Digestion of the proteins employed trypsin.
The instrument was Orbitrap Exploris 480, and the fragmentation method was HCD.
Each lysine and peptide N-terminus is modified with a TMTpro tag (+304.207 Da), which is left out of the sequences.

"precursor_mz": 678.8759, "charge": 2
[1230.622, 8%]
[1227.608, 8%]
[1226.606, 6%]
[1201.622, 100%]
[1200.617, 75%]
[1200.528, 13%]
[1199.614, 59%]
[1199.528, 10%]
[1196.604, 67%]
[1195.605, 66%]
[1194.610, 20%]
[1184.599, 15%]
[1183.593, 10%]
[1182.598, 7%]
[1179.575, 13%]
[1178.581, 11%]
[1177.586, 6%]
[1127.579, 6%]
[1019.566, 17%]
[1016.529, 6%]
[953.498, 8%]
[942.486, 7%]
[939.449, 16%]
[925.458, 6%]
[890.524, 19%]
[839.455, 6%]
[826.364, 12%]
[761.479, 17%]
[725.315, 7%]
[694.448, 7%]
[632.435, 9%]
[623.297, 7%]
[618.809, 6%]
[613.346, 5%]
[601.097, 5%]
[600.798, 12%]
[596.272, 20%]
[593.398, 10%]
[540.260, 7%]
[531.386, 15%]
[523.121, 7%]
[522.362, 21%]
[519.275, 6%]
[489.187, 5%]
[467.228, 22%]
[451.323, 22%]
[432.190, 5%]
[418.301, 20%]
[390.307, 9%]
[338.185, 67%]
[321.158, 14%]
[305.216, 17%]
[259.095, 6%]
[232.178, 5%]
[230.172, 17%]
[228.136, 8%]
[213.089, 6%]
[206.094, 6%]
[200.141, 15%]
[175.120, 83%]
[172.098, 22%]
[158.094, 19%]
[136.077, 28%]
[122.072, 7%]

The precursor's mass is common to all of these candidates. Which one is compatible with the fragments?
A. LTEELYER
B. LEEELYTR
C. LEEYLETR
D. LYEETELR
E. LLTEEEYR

Which one? E, LLTEEEYR.

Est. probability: 0.99
Fragment annotation: Imm-Y = 136.077, y1-NH3 = 158.094, y1 = 175.120, whole tag = 305.216, y2-NH3 = 321.158, y2 = 338.185, a1 = 390.307, b1 = 418.301, y3 = 467.228, internal-TEEE = 489.187, b2 = 531.386, y4 = 596.272, b3 = 632.435, y5 = 725.315, b4 = 761.479, y6 = 826.364, b5 = 890.524, y7 = 939.449, b6 = 1019.566